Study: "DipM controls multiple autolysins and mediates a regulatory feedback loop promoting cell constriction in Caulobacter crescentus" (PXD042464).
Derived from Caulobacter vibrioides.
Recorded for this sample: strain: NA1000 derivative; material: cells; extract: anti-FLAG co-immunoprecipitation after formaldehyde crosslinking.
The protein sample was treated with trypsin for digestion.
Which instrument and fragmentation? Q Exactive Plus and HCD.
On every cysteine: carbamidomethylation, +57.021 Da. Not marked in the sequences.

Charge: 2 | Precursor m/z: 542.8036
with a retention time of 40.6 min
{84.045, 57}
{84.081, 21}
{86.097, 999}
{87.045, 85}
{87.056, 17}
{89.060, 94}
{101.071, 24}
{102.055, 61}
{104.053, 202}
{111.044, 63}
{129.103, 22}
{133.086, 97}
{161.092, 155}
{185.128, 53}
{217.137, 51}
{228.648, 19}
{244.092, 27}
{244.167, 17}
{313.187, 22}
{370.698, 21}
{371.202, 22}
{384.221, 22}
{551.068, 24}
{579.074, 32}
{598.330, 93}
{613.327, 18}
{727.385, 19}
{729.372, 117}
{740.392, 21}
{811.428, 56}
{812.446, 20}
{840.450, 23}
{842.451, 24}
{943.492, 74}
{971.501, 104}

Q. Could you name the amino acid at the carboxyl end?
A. A, alanine.

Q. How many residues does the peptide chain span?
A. Its length is 11 residues.

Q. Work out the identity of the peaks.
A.
84.045: imm Q-NH3
86.097: imm L/I
101.071: imm Q
161.092: y2
185.128: b2
244.092: internal DQ
313.187: b3
384.221: b4
740.392: b7
811.428: b8
971.501: y10

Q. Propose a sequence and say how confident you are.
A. IAQAIDQALAA (confidence 0.99)

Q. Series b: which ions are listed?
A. b2, b3, b4, b7 and b8.